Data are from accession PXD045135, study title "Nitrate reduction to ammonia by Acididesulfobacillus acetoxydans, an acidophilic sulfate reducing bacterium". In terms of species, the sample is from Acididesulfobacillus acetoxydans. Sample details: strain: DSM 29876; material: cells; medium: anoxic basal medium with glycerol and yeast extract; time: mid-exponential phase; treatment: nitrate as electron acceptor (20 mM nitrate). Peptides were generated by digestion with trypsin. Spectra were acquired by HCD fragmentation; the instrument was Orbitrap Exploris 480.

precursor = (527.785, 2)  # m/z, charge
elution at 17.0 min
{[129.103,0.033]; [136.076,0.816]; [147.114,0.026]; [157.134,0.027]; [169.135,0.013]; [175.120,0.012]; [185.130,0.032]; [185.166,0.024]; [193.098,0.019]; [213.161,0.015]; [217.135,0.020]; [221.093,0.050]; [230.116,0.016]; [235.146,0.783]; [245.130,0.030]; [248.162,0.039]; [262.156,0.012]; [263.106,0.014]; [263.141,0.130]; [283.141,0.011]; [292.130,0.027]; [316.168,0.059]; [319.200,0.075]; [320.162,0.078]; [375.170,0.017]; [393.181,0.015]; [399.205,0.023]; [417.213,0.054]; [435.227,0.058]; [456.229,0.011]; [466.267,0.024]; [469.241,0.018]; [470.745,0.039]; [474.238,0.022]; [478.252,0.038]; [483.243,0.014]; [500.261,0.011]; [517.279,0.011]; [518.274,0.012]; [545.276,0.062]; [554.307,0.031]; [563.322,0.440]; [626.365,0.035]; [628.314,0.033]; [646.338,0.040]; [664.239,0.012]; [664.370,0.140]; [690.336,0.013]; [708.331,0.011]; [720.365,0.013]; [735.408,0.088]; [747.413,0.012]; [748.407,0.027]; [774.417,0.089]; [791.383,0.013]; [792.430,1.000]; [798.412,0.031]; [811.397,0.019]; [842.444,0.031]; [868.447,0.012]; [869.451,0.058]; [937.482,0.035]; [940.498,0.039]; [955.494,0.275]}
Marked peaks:
* 147.11 = y1+
* 248.16 = y2+
* 319.20 = y3+
* 466.27 = y4+
* 563.32 = y5+
* 664.37 = y6+
* 735.41 = y7+
* 792.43 = y8+
* 955.49 = y9+
* 478.25 = y9++
* 263.14 = b2+
* 320.16 = b3+
* 129.10 = y1-H2O+
* 774.42 = y8-H2O+
* 937.48 = y9-H2O+
* 469.24 = y9-H2O++
* 245.13 = b2-H2O+
* 474.24 = b5-H2O+
* 235.15 = a2+
* 193.10 = internal YG-CO
* 221.09 = internal YG
* 230.12 = internal GAT
* 292.13 = internal YGA
* 316.17 = internal PFA
* 393.18 = internal YGAT
* 417.21 = internal ATPF
* 136.08 = immonium Y
Suggested sequence: VYGATPFATK [99%]
Calculated mass: 1053.5495 Da | Cleavages seen: 9 of 9 | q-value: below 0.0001 | Precursor neutral mass: 1053.555 Da | Stretches of unproven order: none